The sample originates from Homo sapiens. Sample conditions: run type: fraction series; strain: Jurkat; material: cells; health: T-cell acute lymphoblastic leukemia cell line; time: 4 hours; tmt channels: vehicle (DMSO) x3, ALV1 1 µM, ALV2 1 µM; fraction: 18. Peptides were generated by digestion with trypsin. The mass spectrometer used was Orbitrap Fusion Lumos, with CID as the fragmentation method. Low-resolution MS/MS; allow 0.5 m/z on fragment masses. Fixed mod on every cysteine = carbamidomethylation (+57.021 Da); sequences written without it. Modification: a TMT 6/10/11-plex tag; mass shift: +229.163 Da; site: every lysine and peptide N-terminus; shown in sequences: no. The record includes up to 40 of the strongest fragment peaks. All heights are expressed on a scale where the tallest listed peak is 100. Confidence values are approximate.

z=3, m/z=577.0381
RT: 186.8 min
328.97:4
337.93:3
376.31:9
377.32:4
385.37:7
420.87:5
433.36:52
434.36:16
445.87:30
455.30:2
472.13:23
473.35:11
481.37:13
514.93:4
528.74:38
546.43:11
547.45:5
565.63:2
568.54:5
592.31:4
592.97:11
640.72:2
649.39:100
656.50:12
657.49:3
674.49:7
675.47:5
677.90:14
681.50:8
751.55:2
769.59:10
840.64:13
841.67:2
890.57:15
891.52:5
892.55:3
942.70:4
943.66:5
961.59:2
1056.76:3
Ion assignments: y1 (376.31) | y2 (433.36) | y3 (546.43) | y4 (674.49) | y4^2 (337.93) | b4 (656.50) | b7 (942.70) | b7^2 (472.13) | b8^2 (528.74) | b9^2 (592.31) | b10^2 (649.39) | b11^2 (677.90) | y5-H2O (769.59) | y8-NH3 (1056.76) | y2 iso1 (434.36) | y3 iso1 (547.45)
Interpretation: VLTLSQAIQLGK (confident, 99%)
Formula: C73[13C]8H143N17[15N]2O21
Precursor mass error: +0.6 ppm
Intensity explained: 66%
Bonds covered: 6 of 11
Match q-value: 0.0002
From protein: Microtubule-actin cross-linking factor 1, isoforms 1/2/3/4/5 (MACF1, Q9UPN3)
Neutral mass: 1728.092 Da
Stretches of unproven order: V1-L4, S5-A7